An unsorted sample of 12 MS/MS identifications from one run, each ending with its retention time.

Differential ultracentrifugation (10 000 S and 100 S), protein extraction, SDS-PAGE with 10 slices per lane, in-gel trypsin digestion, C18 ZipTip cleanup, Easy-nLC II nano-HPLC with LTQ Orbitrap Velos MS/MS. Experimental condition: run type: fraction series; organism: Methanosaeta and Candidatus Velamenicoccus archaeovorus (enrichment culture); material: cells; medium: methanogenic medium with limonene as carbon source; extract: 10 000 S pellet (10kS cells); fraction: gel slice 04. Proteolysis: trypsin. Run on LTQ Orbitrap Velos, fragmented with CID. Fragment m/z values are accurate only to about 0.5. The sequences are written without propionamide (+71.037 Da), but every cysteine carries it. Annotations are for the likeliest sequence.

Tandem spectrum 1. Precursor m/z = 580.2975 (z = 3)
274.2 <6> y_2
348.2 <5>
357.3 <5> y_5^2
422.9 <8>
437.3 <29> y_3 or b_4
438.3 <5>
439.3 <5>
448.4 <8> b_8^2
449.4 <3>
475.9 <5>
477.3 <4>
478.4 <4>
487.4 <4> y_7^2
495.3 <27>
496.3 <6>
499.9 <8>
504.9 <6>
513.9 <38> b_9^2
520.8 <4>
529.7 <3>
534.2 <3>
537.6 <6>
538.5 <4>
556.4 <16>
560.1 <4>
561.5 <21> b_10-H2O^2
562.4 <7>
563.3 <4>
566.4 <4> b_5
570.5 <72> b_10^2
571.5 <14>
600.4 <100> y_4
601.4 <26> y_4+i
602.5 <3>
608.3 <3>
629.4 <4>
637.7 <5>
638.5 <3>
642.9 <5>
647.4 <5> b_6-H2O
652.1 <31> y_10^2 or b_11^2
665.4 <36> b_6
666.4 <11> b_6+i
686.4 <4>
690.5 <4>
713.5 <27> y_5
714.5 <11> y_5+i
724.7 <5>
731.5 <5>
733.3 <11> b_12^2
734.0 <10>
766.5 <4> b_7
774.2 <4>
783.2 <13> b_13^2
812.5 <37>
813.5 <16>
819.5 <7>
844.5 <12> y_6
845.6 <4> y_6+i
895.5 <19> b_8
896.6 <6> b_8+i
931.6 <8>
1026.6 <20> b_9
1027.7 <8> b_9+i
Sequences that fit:
#1 VHLSEVTEMIYYVR - 0.99
tR = 61.4 min

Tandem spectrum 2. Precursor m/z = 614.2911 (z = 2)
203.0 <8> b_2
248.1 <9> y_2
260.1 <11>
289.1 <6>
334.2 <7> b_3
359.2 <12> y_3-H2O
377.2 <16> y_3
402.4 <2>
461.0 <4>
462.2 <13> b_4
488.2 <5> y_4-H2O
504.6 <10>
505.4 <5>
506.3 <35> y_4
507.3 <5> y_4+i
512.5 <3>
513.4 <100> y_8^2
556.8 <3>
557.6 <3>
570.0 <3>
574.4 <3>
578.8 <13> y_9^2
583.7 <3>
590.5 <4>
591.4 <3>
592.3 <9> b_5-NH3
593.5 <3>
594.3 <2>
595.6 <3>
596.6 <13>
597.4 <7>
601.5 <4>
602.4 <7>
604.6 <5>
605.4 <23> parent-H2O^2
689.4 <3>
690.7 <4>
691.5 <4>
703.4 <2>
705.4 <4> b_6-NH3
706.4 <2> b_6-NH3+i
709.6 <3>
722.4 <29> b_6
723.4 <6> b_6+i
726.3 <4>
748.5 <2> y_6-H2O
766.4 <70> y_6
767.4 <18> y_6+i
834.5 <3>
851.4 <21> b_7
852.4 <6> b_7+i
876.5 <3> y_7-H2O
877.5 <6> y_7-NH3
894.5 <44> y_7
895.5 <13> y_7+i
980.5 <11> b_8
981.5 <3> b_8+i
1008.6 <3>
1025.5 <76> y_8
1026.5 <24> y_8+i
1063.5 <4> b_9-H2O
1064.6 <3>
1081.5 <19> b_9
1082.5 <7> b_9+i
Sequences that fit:
#1 AMMQFLEETK - 0.99
tR = 50.8 min

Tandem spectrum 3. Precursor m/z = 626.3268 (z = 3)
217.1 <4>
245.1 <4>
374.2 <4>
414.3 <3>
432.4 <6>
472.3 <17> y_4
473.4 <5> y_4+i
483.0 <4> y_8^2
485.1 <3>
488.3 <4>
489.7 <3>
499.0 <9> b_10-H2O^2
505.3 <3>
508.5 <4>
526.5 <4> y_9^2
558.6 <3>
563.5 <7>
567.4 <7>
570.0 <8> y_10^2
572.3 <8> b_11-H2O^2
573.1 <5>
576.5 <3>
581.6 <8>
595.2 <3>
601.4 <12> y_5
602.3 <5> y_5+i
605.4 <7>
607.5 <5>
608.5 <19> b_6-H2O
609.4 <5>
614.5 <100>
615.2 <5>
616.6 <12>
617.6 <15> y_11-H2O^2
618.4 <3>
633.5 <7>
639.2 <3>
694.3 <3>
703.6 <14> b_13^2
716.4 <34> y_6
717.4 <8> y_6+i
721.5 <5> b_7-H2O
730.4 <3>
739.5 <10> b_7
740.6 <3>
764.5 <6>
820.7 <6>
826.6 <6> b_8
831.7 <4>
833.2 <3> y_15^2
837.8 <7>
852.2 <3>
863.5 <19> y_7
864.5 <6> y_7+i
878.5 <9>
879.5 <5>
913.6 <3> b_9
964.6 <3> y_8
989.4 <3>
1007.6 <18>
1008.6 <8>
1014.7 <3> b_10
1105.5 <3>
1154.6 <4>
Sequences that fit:
#1 LVKGEVISSTFDEPAER - 0.99
tR = 38.2 min

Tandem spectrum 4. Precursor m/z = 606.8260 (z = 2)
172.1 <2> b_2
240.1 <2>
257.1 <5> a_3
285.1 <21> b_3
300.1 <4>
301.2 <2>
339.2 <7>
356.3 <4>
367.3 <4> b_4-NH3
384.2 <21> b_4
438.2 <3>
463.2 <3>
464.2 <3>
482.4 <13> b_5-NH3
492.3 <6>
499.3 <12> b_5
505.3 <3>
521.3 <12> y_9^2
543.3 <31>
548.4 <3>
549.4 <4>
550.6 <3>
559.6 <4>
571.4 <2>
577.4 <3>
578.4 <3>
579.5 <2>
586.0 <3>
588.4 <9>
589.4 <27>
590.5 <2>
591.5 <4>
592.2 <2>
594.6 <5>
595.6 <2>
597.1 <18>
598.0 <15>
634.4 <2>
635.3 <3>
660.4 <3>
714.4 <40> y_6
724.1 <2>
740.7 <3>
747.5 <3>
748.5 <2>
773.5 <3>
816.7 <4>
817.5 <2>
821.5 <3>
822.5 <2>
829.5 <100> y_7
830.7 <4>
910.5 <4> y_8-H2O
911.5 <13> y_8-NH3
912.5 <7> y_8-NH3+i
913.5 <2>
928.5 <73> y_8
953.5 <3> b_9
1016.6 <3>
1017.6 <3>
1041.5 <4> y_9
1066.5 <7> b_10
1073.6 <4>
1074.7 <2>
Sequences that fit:
#1 GNIVDPDEIIK - 0.99
tR = 47.2 min

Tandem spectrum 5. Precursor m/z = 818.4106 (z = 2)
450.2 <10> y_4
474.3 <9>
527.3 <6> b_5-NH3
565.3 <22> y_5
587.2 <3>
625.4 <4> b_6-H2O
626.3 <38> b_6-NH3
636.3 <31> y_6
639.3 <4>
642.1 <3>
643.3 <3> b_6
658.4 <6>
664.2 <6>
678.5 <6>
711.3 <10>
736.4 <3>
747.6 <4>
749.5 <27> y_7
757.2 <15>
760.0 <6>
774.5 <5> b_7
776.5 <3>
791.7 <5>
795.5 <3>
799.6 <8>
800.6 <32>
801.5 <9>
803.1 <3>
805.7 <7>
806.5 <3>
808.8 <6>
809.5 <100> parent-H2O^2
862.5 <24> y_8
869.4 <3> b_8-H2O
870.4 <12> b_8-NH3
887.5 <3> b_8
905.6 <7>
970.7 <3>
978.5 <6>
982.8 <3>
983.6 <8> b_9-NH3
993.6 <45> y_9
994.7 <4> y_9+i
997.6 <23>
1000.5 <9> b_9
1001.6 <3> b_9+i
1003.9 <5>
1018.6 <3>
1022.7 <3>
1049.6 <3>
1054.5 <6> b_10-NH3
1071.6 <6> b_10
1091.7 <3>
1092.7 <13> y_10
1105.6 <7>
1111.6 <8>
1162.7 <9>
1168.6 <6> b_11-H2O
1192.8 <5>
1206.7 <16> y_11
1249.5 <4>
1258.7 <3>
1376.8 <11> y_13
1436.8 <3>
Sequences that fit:
#1 QMGLNVMLLADSTSR - 0.99
tR = 63.6 min

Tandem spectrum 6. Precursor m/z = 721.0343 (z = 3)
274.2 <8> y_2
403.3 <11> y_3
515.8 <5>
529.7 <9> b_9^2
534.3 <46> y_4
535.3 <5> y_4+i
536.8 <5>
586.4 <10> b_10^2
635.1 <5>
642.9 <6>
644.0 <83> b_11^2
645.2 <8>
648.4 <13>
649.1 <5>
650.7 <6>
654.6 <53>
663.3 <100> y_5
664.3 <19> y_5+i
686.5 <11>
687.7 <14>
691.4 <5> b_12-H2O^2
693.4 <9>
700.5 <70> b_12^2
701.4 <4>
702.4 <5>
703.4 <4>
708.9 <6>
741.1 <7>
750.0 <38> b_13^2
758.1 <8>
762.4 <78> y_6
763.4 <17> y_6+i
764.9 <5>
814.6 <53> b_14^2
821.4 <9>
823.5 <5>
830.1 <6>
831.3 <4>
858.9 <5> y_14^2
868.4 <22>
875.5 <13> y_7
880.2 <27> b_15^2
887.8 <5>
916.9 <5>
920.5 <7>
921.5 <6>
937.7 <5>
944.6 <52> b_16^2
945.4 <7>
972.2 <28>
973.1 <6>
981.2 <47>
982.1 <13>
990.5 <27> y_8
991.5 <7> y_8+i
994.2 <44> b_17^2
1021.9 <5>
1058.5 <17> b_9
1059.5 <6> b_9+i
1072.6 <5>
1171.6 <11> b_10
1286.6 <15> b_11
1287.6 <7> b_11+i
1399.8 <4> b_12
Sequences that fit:
#1 VDMVQDKELIDLVEMEVR - 0.99
tR = 74.5 min

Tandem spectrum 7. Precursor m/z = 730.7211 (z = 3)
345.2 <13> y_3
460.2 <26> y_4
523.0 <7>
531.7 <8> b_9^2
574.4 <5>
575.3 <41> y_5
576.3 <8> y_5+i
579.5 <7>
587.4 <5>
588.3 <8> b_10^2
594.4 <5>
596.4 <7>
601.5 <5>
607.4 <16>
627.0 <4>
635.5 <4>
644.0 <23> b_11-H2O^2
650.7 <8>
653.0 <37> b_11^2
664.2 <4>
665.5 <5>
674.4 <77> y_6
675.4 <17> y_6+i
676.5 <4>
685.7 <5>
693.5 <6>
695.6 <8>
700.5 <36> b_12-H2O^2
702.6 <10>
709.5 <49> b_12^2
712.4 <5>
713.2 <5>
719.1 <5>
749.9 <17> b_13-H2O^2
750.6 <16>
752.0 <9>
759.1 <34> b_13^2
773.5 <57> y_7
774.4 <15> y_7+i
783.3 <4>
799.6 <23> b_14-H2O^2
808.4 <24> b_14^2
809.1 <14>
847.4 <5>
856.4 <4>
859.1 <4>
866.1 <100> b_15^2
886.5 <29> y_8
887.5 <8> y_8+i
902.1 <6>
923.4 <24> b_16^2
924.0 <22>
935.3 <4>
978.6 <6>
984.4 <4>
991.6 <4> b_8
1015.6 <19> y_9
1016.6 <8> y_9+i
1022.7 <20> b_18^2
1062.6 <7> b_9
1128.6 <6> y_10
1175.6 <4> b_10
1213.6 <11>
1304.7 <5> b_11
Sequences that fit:
#1 IRESVFMQALELVVDDPTK - 0.99
tR = 75.0 min

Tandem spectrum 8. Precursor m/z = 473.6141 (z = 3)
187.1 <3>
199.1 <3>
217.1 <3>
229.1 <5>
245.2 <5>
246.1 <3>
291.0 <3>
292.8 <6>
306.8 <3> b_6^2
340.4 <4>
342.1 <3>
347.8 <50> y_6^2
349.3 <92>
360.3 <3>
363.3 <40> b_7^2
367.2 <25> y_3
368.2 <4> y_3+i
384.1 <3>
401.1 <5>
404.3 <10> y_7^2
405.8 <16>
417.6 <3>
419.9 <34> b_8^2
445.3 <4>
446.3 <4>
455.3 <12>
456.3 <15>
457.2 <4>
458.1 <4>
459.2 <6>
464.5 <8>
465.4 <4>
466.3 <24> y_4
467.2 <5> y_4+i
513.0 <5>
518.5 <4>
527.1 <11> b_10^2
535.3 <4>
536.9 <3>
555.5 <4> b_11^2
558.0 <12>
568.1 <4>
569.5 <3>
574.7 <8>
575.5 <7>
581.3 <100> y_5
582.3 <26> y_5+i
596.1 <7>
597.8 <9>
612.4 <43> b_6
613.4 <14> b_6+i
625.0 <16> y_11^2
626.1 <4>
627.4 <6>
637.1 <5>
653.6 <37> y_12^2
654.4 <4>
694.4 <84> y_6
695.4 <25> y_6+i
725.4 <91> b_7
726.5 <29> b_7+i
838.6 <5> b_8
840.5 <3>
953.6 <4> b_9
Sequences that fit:
#1 IGVKDVLIDVGYK - 0.99
tR = 59.9 min

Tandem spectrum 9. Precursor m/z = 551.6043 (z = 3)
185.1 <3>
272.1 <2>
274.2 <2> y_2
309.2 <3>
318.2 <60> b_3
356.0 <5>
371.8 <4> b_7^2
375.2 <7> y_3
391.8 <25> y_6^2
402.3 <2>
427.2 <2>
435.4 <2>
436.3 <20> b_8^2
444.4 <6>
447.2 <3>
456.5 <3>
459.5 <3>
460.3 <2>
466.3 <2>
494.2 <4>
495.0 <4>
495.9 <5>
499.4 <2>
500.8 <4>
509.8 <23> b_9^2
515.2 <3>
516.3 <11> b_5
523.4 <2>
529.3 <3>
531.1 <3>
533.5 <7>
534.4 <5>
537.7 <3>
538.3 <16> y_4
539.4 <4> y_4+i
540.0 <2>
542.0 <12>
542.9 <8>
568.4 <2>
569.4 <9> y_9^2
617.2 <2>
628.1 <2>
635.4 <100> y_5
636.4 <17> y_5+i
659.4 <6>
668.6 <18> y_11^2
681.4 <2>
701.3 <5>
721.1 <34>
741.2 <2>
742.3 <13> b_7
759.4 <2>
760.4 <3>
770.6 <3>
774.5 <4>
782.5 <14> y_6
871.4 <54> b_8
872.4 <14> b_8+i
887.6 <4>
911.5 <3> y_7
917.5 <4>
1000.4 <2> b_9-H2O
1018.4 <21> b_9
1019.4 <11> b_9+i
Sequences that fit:
#1 AVM[Oxidation]PTPEEFPYTVR - 0.99
tR = 45.6 min

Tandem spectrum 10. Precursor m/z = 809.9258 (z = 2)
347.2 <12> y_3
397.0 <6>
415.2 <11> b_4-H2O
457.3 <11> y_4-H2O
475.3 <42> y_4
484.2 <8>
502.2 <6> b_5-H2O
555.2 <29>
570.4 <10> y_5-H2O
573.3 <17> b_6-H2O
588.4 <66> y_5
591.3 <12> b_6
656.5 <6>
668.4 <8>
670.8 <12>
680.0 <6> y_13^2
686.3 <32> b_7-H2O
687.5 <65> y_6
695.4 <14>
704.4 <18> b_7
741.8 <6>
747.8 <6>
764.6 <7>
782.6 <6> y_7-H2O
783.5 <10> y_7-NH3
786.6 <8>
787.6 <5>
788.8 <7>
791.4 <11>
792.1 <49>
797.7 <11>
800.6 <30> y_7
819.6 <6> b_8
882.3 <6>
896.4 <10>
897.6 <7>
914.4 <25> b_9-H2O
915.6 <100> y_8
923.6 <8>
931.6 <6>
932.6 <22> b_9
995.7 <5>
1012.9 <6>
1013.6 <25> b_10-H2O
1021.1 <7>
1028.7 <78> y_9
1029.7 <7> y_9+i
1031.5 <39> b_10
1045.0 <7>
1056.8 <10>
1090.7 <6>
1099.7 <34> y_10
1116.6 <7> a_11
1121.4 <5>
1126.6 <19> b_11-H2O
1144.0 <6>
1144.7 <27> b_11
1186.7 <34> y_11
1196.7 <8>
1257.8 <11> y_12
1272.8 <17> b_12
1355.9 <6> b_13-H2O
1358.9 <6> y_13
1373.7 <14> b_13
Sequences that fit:
#1 EMTASAIDIVIQTAR - 0.99
tR = 64.8 min

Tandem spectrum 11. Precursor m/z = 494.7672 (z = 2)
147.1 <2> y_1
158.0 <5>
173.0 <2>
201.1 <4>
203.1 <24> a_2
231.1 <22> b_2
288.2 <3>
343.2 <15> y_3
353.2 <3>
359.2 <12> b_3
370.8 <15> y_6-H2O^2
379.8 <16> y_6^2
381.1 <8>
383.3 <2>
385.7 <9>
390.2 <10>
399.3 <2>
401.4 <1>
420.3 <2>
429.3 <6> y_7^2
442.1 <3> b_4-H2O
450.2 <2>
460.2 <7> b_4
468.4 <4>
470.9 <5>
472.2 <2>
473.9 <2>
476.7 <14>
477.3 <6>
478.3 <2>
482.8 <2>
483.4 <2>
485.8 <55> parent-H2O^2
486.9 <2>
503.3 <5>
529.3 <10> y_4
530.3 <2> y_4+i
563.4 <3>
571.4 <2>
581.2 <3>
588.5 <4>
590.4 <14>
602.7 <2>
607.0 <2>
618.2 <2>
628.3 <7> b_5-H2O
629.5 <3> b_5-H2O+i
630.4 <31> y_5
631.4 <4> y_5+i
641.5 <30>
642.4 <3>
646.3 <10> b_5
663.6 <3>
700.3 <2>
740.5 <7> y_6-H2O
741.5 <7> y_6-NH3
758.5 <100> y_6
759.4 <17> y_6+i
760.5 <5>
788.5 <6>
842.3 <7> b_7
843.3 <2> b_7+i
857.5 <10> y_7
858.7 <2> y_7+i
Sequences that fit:
#1 MVQTWPVK - 0.99
tR = 33.9 min

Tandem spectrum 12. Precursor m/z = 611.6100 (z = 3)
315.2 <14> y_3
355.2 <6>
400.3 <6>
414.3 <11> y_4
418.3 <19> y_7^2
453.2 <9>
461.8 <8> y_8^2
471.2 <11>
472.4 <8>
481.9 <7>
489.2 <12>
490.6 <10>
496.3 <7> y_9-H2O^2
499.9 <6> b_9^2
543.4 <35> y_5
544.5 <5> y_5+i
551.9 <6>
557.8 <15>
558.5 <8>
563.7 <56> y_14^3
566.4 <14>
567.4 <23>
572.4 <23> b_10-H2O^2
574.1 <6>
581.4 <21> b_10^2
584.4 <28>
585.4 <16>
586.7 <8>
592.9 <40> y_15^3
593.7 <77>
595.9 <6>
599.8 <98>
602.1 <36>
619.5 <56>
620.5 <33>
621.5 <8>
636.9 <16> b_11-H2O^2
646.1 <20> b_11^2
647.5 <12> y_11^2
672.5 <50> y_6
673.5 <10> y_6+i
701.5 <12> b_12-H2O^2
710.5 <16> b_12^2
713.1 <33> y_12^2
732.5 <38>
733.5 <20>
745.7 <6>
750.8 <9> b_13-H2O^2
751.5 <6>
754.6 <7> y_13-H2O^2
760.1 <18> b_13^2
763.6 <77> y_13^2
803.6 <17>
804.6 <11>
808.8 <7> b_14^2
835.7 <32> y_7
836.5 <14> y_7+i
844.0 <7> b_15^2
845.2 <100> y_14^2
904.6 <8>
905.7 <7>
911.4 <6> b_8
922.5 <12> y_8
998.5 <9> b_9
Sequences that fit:
#1 GSYTMHFSSYEEVPAK - 0.99
tR = 39.6 min